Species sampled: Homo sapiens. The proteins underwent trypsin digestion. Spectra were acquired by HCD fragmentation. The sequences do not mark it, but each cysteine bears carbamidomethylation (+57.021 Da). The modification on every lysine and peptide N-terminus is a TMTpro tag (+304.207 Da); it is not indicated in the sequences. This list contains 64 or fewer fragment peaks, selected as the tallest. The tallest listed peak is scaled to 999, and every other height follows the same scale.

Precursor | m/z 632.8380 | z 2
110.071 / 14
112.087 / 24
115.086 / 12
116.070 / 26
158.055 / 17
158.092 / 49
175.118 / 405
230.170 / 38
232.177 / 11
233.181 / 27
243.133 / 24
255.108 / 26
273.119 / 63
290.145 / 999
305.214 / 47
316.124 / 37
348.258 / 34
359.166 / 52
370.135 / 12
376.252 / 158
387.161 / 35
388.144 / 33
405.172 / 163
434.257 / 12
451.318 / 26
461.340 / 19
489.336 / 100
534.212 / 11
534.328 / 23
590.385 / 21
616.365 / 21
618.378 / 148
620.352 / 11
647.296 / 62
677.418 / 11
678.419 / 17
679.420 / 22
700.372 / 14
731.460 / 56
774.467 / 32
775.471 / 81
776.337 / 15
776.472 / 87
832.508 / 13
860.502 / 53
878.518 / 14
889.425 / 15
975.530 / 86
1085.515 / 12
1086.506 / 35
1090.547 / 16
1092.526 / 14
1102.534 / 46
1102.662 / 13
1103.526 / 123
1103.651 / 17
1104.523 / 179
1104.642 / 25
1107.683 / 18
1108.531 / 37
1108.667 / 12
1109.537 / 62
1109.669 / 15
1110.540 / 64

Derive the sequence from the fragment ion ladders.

The neutral mass calculated from the precursor m/z 632.8380 and charge 2+ is 1263.661 Da.

y series, C-terminal residue first, counted from water plus a proton (19.018):
y1 175.118: +156.100 = R
y2 290.145: +115.027 = D
y3 405.172: +115.027 = a gap consistent with D
y4 534.212: +129.040 = E
y5 647.296: +113.084 = L/I
y6 776.337: +129.041 = E
y7 889.425: +113.088 = L/I
What remains between the final y ion and the whole peptide (MH+)? 375.24 = A with the terminal +304.21

b series | from N-terminus | start H+ (1.007):
b1 376.252: +375.245 = A with the terminal +304.21
b2 489.336: +113.084 = L/I
b3 618.378: +129.042 = E
b4 731.460: +113.082 = L/I
b5 860.502: +129.042 = E
b6 975.530: +115.028 = a gap consistent with D
b7 1090.547: +115.017 = D
From the last b ion up to MH+ less water: 156.11 = R

Combined: ALELE[gap 115.028]DR. These steps give only the mass of each gap. Leu and Ile weigh the same, so both are written L.

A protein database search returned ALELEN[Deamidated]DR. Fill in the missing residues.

115.028 Da is N[Deamidated], whose residues add up to 115.027.
Its calculated mass is 1263.663 Da, and the precursor gives 1263.661.

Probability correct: 99%
Peak identities: 112.087 = imm. R-NH3, 158.092 = y1-NH3+, 175.118 = y1+, 243.133 = LE internal, 273.119 = y2-NH3+, 290.145 = y2+, 305.214 = intact tag, 348.258 = a1+, 376.252 = b1+, 387.161 = y3-H2O+, 388.144 = y3-NH3+, 405.172 = y3+, 461.340 = a2+, 489.336 = b2+, 534.212 = y4+, 590.385 = a3+, 618.378 = b3+, 647.296 = y5+, 731.460 = b4+, 776.337 = y6+, 832.508 = a5+, 860.502 = b5+, 889.425 = y7+, 975.530 = b6+, 1090.547 = b7+